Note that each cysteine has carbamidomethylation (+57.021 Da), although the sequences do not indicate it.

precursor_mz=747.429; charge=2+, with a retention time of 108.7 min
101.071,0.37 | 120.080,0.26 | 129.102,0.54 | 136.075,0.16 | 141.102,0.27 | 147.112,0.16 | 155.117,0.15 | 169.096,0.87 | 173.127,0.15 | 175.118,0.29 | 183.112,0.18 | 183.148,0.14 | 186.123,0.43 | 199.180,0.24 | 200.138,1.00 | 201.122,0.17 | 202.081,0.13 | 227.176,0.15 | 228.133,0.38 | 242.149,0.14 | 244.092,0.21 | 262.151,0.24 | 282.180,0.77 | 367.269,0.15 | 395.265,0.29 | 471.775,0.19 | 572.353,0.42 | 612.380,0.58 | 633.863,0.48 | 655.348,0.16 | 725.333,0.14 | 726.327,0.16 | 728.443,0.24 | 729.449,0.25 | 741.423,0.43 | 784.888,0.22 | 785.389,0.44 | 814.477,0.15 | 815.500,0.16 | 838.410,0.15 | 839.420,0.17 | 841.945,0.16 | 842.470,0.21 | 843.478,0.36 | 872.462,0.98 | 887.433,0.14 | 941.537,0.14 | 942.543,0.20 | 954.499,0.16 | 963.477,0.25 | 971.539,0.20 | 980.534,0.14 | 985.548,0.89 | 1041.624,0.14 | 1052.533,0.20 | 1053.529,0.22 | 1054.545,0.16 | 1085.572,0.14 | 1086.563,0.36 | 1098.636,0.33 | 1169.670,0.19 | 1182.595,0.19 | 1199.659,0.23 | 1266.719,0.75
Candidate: NIPAIIMEPLLGGR - very strong
PTMs: none; Formula: C67H116N18O18S; Theoretical neutral mass: 1492.8436 Da; Matched intensity: 40%; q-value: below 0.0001; Order not shown by the fragments: N1-I2, P9-G13
Ions assigned: 175.118 -> y1 | 612.380 -> y6 | 741.423 -> y7 | 872.462 -> y8 | 985.548 -> y9 | 1098.636 -> y10 | 1169.670 -> y11 | 1266.719 -> y12 | 633.863 -> y12++ | 228.133 -> b2 | 200.138 -> a2 | 282.180 -> internal IPA | 395.265 -> internal IPAI | 655.348 -> internal PAIIME
Probably co-isolated: ILKVDPFQVLDQNGVGQLVR [z=3] - 227.176 -> b2 | 572.353 -> y5 | 728.443 -> y7 | 941.537 -> b8 | 1085.572 -> y10

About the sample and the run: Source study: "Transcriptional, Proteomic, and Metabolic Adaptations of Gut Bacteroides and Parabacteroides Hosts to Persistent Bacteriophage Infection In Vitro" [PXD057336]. The digestion used trypsin. Data were collected with HCD fragmentation on Orbitrap Exploris 480.